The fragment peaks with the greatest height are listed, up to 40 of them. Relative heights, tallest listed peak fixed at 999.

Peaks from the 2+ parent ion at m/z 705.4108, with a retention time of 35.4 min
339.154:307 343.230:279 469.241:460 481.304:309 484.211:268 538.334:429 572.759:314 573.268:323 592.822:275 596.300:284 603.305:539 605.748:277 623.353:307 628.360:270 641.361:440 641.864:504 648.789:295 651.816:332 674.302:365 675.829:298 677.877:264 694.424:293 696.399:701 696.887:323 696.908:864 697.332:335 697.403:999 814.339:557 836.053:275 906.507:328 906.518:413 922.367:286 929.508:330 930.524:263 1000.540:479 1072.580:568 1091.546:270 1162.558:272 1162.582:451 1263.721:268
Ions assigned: b5+ = 481.304; b6+ = 538.334; y6+ = 603.305; b14-H2O++ = 623.353; y14++ = 641.361; y14++ 13C = 641.864; b8+ = 694.424; p-H2O++ = 696.399; p-NH3++ = 696.887; y10+ = 929.508; y11+ = 1000.540; b14+ = 1263.721
Top hit: KPIAAGGVLGNIGDK (very strong, 99%)
Elemental formula: C62H108N18O19; Calculated mass: 1408.8038 Da; Matched intensity: 32%; Protein match: Large ribosomal subunit protein uL30 (rpl30, A0ABY6HWQ2)

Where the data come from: The biological source of the sample is Candidatus Lokiarchaeum ossiferum. Experimental condition: material: formaldehyde-crosslinked cell lysate; treatment: anti-Lokiactin antibody pull-down; extract: immunoprecipitation, on-bead digest. Protease for the digest: trypsin. Measured on timsTOF HT.